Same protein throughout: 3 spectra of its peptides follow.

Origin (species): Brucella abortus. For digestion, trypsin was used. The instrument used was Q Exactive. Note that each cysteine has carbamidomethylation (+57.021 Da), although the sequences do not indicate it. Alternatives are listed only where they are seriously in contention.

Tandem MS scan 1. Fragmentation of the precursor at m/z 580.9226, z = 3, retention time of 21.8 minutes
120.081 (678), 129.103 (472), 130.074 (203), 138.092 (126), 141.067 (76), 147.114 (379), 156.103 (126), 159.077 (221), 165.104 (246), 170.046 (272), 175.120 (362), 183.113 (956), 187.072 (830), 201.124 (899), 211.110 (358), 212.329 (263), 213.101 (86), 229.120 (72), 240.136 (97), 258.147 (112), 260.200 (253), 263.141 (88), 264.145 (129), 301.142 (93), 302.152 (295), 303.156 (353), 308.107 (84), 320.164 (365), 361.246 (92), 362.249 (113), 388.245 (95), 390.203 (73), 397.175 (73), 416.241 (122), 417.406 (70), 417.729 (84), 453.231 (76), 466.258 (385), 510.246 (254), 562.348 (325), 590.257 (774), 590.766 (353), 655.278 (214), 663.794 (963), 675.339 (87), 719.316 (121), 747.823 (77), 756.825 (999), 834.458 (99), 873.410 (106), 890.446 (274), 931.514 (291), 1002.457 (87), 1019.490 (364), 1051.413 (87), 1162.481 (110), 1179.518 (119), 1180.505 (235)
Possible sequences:
- EVGEFCETNRENEK, 99%
Fragment ions: 756.83 (y12 2+), 663.79 (y10 2+), 201.12 (a2), 187.07 (internal GE), 590.26 (y9 2+), 120.08 (immonium F), 129.10 (y1-H2O), 147.11 (y1), 1019.49 (y8), 211.11 (b2-H2O), 890.45 (y7), 510.25 (y8 2+), 159.08 (internal GE-CO), 655.28 (y10-NH3 2+), 719.32 (y11-H2O 2+), 1179.52 (y9), 258.15 (a3), 1162.48 (y9-NH3), 873.41 (y7-NH3), 675.34 (y5), 1002.46 (y8-NH3), 308.11 (internal FC), 747.82 (y12-H2O 2+), 397.18 (b4-H2O), 390.20 (y3), 229.12 (b2)

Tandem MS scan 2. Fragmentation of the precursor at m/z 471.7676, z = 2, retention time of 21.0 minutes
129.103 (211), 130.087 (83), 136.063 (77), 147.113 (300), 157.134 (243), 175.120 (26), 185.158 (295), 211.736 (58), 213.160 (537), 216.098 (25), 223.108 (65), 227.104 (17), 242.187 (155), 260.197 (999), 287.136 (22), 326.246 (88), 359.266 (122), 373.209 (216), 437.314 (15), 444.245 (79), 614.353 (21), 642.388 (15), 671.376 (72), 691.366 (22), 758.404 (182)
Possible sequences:
- ALSGAVAPEK, 99%
Fragment ions: 147.11 (y1), 157.13 (a2), 373.21 (y3), 129.10 (y1-H2O), 758.40 (y8), 130.09 (y1-NH3), 444.25 (y4), 671.38 (y7), 216.10 (internal SGA), 614.35 (y6)

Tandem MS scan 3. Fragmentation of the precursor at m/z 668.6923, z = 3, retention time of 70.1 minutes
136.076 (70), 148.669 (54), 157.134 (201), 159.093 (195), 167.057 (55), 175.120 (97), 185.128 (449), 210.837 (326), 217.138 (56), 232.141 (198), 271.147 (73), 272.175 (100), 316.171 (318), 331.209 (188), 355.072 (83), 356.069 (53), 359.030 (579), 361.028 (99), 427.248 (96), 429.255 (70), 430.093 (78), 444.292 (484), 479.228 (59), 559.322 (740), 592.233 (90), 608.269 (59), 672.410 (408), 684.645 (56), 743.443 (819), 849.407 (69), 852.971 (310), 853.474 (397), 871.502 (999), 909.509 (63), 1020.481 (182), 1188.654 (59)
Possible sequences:
- IAMIYEGANGIQALDLVGR, 99%
Fragment ions: 871.50 (y8), 743.44 (y7), 559.32 (y5), 444.29 (y4), 185.13 (b2), 672.41 (y6), 316.17 (b3), 157.13 (a2), 232.14 (y2), 331.21 (y3), 1020.48 (b10), 175.12 (y1), 427.25 (y8-H2O 2+), 136.08 (immonium Y), 429.26 (b4), 849.41 (b8)

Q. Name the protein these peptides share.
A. 3-methylmercaptopropionyl-CoA dehydrogenase (BruAb2_0437, Q578S3).

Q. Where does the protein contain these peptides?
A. ALSGAVAPEK (326-335), IAMIYEGANGIQALDLVGR (436-454), EVGEFCETNRENEK (470-483).

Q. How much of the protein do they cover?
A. Coverage: 43 of 597 residues, 7%.